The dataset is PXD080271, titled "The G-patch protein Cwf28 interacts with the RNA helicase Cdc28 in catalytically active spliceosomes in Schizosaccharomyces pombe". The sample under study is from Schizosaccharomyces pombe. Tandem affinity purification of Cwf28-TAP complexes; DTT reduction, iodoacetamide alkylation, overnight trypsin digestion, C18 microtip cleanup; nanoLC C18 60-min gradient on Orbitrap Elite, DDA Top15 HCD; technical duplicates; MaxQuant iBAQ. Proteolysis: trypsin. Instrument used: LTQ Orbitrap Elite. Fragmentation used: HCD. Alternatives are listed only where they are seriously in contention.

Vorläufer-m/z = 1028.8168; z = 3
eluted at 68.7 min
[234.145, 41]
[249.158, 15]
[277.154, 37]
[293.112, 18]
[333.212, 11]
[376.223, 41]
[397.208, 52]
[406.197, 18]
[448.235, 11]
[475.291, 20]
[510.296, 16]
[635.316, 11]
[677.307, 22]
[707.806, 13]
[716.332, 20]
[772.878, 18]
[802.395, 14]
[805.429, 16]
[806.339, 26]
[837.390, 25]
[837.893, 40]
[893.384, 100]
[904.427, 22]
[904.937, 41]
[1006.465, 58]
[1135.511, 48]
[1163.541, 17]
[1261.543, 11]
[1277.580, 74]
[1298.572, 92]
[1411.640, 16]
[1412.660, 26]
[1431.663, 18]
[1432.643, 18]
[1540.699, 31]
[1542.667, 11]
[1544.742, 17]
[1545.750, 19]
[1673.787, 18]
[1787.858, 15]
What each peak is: 234.15 = y2 +SK | 333.21 = y3 +V | 448.24 = y4 +D | 677.31 = y6 +ND | 806.34 = y7 +E | 893.38 = y8 +S | 1006.47 = y9 +I | 1135.51 = y10 +E | 1298.57 = y11 +Y | 1411.64 = y12 +I | 1540.70 = y13 +E | 904.43 = y16²⁺ +PGI | 277.15 = b2 +IY | 376.22 = b3 +V | 475.29 = b4 +V | 635.32 = b5 +C(+57.02) | 805.43 = b7 +GL | 1163.54 = b10 +DNE | 1277.58 = b11 +N | 1431.66 = b13 +PG | 1544.74 = b14 +I | 1673.79 = b15 +E | 249.16 = a2 | 293.11 = internal-YE | 397.21 = internal-PGIE | 406.20 = internal-EIY | 1545.75 = b14+i
Peptide matches:
- IYVVC(+57.02)GLDNENPGIEIYEISENDDVSK, 99%
Error: +0.1 ppm; Bond coverage: 19 of 26; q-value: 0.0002; Protein's organism: Schizosaccharomyces pombe; Measured neutral mass: 3083.429 Da